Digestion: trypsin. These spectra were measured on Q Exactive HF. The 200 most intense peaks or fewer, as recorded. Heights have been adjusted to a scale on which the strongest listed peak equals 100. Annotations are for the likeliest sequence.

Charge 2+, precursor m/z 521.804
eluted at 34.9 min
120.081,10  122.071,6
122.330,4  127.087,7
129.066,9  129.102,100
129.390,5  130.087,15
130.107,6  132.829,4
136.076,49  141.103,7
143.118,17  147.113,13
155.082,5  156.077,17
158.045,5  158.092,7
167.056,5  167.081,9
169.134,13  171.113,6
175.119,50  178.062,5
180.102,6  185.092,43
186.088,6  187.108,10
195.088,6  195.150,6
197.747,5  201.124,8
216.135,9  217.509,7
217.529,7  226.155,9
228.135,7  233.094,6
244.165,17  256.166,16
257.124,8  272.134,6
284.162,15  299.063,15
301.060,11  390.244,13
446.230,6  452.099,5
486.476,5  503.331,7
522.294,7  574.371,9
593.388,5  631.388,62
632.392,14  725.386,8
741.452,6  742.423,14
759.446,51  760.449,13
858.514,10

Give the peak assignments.
631.388 y6, 759.446 y7, 175.119 y1, 185.092 b2, 256.166 a3, 284.162 b3, 632.392 y6+i, 742.423 y7-NH3, 760.449 y7+i, 390.244 y3, 858.514 y8, 574.371 y5, 167.081 b2-H2O, 257.124 int(QGA), 158.092 y1-NH3, 503.331 y4

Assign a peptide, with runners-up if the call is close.
[+42.0106]-AAVQGAISKR
Confidence in the match: very strong

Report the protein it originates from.
40S ribosomal protein S3 (ABL_06938, A0A100IN64, Aspergillus niger), residues 2 to 11 (other genes whose proteins hold it: 3).

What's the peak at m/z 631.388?
Assignment for m/z 631.388: y6, i.e. the last 6 residues (GAISKR), charge 1+.

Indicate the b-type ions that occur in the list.
b2 and b3.